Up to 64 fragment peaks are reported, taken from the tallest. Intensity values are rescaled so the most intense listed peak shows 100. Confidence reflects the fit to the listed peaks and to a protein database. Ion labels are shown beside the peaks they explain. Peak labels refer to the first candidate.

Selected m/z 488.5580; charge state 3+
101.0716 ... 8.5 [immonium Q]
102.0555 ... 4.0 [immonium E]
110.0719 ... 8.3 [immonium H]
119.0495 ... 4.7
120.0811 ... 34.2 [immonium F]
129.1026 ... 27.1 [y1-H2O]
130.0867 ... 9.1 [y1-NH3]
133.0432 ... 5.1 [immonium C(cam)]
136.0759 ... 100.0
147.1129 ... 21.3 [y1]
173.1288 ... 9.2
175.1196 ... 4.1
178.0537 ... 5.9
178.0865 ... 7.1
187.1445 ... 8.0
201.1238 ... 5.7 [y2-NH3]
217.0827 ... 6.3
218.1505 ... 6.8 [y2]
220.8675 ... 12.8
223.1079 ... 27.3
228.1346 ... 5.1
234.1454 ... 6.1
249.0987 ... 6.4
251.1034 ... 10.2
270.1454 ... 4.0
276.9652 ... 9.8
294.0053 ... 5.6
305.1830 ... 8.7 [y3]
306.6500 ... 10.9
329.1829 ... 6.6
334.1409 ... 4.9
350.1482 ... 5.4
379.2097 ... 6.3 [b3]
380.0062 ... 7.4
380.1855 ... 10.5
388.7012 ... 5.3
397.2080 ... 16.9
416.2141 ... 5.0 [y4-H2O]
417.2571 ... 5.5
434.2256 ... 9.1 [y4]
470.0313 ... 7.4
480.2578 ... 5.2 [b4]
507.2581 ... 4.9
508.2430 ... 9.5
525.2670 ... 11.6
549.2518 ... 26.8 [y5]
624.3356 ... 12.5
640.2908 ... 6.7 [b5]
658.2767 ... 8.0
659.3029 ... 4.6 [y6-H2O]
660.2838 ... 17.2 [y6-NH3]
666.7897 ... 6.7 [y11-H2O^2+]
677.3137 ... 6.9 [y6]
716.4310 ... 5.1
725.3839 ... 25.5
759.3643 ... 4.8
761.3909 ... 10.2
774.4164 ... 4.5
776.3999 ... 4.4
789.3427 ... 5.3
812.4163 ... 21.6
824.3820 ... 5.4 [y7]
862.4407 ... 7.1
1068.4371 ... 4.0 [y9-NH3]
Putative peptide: IQHTC[Carbamidomethyl]FQDESAK (99%)
Chemical formula: C61H94N18O22S
Explained intensity: 35%
Cleavages seen: 9 of 11
Protein's organism: Homo sapiens
Measured neutral mass: 1462.652 Da
Order not fixed by the main ion series: I1-H3

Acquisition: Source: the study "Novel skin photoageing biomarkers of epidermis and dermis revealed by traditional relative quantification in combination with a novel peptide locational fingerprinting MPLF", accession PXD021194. The sample was obtained from Homo sapiens. Recorded for this sample: material: skin epidermis. Proteolysis was carried out with trypsin. The instrument in this experiment was Q Exactive; ions were fragmented by HCD.